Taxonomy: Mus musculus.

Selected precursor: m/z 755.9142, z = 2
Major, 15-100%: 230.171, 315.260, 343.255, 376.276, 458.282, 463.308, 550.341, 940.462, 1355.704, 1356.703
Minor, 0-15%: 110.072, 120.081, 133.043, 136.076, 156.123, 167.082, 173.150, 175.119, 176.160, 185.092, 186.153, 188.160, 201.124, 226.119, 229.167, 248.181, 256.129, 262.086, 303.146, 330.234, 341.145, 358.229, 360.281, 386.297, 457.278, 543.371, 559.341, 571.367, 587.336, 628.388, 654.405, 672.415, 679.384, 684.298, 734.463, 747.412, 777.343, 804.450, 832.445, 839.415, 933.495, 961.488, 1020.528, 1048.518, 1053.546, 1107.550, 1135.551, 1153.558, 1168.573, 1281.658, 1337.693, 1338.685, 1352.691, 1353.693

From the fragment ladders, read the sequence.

With a charge of 2+, the precursor at m/z 755.9142 amounts to 1509.814 Da as a neutral molecule.

y-ion series, C-terminus onward, starting at 19.018 (water plus a proton):
y1 376.276: +357.258 = K(+229.16)
y2 463.308: +87.032 = S
y3 550.341: +87.033 = S
y4 679.384: +129.043 = E
y5 839.415: +160.031 = C(+57.02)
y6 940.462: +101.047 = T
y7 1053.546: +113.084 = L/I
y8 1168.573: +115.027 = perhaps D
MH+ minus the last y ion: 342.25 = L/I with the terminal +229.16

In the b series, reading runs from the N-terminus and begins at a proton (1.007):
b1 343.255: +342.248 = L/I with the terminal +229.16
b2 458.282: +115.027 = perhaps D
b3 571.367: +113.085 = L/I
b4 672.415: +101.048 = T
b5 832.445: +160.030 = C(+57.02)
b6 961.488: +129.043 = E
b7 1048.518: +87.030 = S
b8 1135.551: +87.033 = S
From the last b ion to the whole peptide (MH+, less water): 357.26 = K(+229.16)

Partial sequence: (+229.16)-L(115.027 Da)LTC(+57.02)ESSK(+229.16). Each L may be isoleucine.

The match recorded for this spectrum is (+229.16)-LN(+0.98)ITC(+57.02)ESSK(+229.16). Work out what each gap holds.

The gap of 115.027 is N(+0.98), calculated 115.027.
The peptide's calculated mass is 1509.811 Da.

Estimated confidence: 0.99
Matched peaks:
y1	376.28
y2	463.31
y3	550.34
y4	679.38
y5	839.42
y6	940.46
y7	1053.55
y8	1168.57
b1	343.26
b2	458.28
b3	571.37
b4	672.42
b5	832.45
b6	961.49
b7	1048.52
b8	1135.55
b4-18	654.41
a1	315.26
a3	543.37
a5	804.45
a6	933.50
a7	1020.53
a8	1107.55
int TC(+57.02)	262.09
C(cam) immonium	133.04
tag ion	230.17